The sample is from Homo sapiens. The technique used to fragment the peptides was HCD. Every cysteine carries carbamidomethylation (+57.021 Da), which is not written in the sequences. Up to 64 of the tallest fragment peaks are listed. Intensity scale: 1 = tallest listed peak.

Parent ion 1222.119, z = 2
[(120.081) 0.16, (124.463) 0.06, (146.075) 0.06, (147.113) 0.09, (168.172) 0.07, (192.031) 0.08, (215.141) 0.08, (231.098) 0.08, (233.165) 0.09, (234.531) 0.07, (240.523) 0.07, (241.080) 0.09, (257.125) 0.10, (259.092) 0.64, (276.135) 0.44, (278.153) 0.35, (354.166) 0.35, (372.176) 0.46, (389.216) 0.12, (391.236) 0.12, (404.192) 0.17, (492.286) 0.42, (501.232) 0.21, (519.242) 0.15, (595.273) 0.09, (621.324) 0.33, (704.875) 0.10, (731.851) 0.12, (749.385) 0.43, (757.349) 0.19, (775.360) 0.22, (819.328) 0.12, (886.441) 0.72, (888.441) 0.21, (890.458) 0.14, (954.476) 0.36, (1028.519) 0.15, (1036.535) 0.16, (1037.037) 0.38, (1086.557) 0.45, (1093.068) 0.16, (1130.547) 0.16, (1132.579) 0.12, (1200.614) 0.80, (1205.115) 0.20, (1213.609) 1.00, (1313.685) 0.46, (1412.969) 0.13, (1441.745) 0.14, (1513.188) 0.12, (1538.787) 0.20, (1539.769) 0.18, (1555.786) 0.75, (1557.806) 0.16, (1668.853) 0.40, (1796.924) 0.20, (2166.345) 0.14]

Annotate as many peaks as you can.
y1 at 147.11 | y2 at 278.15 | y3 at 391.24 | y4 at 492.29 | y5 at 621.32 | y6 at 749.39 | y7 at 886.44 | y9 at 1086.56 | y10 at 1200.61 | y11 at 1313.69 | y12 at 1441.75 | y13 at 1555.79 | y14 at 1668.85 | y15 at 1796.92 | y17++ at 1036.54 | y18++ at 1093.07 | b2 at 259.09 | b3 at 372.18 | b4 at 519.24 | b6 at 775.36 | b7 at 888.44 | b9 at 1130.55 | b13 at 1557.81 | y15-NH3++ at 890.46 | y16-NH3++ at 954.48 | b2-H2O at 241.08 | b3-H2O at 354.17 | b4-H2O at 501.23 | b6-H2O at 757.35 | b13-H2O at 1539.77 | a2 at 231.10 | p-NH3++ at 1213.61 | int TI at 215.14 | int QQ at 257.13 | int FQ at 276.14 | int IFQ at 389.22 | int FQQ at 404.19 | immonium F at 120.08 | y17++ isotope at 1037.04

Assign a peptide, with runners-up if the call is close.
EEIFQQLNQLNSLHQETIMK [0.99]